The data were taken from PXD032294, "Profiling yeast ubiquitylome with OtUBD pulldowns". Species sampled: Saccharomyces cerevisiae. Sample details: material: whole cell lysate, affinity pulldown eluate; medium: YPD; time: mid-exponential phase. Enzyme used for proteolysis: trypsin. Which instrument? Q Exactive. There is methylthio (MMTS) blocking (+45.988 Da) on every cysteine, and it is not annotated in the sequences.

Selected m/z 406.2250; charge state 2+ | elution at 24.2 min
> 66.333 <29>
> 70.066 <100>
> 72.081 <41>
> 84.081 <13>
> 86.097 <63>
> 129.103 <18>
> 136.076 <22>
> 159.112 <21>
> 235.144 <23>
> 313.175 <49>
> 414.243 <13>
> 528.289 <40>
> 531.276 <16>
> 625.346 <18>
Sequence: VSPNAAPR (90%)
Bond coverage: 3 of 7; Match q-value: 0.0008; Source protein: Nucleoporin NUP60 (NUP60, P39705); Protein positions: 311-318; Protein's organism: Saccharomyces cerevisiae; Stretches of unproven order: V1-S2, A5-R8
Marked peaks:
y4	414.24
y5	528.29
y6	625.35
y6^2	313.18
a2	159.11
P immonium	70.07
V immonium	72.08